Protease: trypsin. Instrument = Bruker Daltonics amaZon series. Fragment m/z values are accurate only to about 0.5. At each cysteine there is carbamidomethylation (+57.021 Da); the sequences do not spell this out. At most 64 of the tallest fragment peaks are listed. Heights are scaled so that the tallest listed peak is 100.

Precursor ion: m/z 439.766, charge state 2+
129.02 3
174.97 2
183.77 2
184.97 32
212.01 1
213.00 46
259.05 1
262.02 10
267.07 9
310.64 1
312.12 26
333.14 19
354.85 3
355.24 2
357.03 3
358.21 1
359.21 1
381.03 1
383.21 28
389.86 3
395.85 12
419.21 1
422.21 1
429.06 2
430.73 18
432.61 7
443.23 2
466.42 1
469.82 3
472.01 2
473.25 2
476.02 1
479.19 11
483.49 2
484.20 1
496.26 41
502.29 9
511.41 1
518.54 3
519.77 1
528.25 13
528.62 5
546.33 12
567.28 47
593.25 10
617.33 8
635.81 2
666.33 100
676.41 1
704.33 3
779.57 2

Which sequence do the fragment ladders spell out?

The precursor at m/z 439.766, charge 2+, has a neutral mass of 877.517 Da.

We read the y series from the C-terminus, starting from water plus a proton (19.018):
y1 174.97: +155.95 = R
y2 262.02: +87.05 = S
y3 333.14: +71.12 = A
y4 496.26: +163.12 = Y
y5 567.28: +71.02 = A
y6 666.33: +99.05 = V
MH+ minus the last y ion: 212.19 = a gap that fits D + P, or L/I + V (order open)

b ions: N-terminus first, starting mass one proton (1.007):
b2 213.00: +211.99 = a gap that fits D + P, or L/I + V (order open)
b3 312.12: +99.12 = V
b4 383.21: +71.09 = A
b5 546.33: +163.12 = Y
b6 617.33: +71.00 = A
b7 704.33: +87.00 = S
MH+ - H2O - last b ion: 156.18 = R

Putting the steps together: [211.99]VAYASR. This is not a full sequence.

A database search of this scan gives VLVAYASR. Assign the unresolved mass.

Gap 211.99 -> VL (212.152)
Peptide mass: 877.502 Da (calculated).

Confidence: 99%
Ion assignments:
666.33 → y6
567.28 → y5
213.00 → b2
496.26 → y4
184.97 → a2
383.21 → b4
312.12 → b3
333.14 → y3
430.73 → parent-H2O^2
528.25 → b5-H2O
546.33 → b5
479.19 → y4-NH3
262.02 → y2
617.33 → b6
704.33 → b7
174.97 → y1
355.24 → a4